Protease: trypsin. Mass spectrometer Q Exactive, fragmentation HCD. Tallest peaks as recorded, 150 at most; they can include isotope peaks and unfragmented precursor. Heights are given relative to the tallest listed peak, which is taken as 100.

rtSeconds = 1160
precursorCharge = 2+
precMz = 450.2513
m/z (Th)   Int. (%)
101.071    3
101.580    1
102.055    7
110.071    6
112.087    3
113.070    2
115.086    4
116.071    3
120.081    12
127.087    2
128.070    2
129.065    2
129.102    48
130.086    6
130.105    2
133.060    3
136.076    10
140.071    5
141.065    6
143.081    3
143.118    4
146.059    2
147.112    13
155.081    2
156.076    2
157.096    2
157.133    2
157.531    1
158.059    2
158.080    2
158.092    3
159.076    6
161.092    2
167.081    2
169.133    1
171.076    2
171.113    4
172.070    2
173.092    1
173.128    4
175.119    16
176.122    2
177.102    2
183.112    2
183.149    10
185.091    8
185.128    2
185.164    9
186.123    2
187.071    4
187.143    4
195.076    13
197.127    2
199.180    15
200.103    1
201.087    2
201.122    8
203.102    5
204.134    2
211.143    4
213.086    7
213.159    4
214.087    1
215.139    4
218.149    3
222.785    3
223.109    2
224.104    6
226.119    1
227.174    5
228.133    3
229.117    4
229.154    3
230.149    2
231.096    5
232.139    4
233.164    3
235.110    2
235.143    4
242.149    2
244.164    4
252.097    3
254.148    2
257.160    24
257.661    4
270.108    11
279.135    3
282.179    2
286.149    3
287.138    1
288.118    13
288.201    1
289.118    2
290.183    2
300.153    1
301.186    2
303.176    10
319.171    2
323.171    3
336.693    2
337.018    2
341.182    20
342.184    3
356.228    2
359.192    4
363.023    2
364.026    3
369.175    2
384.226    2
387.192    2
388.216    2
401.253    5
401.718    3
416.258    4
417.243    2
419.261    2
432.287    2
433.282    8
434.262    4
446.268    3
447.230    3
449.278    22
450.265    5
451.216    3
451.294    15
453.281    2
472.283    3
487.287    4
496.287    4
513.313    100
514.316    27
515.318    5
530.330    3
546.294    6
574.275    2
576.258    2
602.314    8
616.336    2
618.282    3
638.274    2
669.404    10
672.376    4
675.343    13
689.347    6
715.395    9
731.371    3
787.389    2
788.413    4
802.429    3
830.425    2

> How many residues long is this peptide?
It contains 9 residues.

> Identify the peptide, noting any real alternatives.
ETGVPIAGR - confident, 99%

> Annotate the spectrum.
102.055: a1
112.087: R-NH3 immonium
158.092: y1-NH3
175.119: y1
176.122: y1+i
203.102: a2
213.086: b2-H2O
214.087: b2-H2O+i
231.096: b2
232.139: y2
242.149: int. IAG
254.148: int. GVP
257.160: y5²⁺
257.661: y5²⁺+i
270.108: b3-H2O
282.179: int. PIA
286.149: y3-NH3
288.118: b3
289.118: b3+i
303.176: y3
359.192: a4
369.175: b4-H2O
387.192: b4
416.258: y4
496.287: y5-NH3
513.313: y5
514.316: y5+i
515.318: y5+2i
669.404: y7

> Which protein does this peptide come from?
C-1-tetrahydrofolate synthase, cytoplasmic (MTHFD1, P11586), residues 158 to 166.

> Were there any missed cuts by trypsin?
It has none.

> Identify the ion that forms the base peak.
The peak at m/z 513.313 belongs to y5, i.e. the last 5 residues (PIAGR), charge 1+.

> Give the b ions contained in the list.
b2, b3 and b4.